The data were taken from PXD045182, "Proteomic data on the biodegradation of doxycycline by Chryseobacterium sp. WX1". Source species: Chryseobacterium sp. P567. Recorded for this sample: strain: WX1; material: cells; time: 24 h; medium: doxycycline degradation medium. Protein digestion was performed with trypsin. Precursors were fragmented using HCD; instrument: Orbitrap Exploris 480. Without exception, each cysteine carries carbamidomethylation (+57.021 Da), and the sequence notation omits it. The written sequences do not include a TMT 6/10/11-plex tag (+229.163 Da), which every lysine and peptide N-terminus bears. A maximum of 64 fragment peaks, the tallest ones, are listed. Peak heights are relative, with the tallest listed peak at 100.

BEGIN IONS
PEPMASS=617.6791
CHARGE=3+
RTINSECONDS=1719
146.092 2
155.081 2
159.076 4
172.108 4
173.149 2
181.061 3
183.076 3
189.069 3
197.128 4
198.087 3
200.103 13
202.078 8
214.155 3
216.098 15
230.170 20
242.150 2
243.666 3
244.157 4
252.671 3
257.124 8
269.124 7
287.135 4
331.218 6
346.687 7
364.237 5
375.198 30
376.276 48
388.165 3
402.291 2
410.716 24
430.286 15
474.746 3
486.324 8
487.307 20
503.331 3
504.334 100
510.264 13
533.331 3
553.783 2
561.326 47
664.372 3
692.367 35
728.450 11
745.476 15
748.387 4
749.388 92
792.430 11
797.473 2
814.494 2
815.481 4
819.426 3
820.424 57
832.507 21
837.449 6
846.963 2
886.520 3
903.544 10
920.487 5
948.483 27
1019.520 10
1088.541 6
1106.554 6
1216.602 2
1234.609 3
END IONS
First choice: TVMMGAQASQIQK 0.99
PTMs: only the fixed ones; Precursor mass error: -0.3 ppm; Explained intensity: 83%; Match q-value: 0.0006; Neutral mass: 1850.015 Da
Fragment ions:
159.076,int. AS
172.108,int. AQ-CO
189.069,int. MG
198.087,int. SQ-H2O
200.103,int. AQ
214.155,int. QI-CO
216.098,int. SQ
230.170,cleaved tag
242.150,int. QI
244.157,y2-NH3²⁺
252.671,y2²⁺
257.124,int. GAQ
269.124,int. QAS-H2O
287.135,int. QAS
331.218,b1
376.276,y1
388.165,int. MGAQ
402.291,a2
430.286,b2
486.324,y2-H2O
487.307,y2-NH3
504.334,y2
533.331,a3
561.326,b3
664.372,a4
692.367,b4
728.450,y4-NH3
745.476,y4
749.388,b5
792.430,a6
814.494,y5-H2O
815.481,y5-NH3
820.424,b6
832.507,y5
886.520,y6-NH3
903.544,y6
920.487,a7
948.483,b7
1019.520,b8
1088.541,b9-H2O
1106.554,b9
1216.602,b10-H2O
1234.609,b10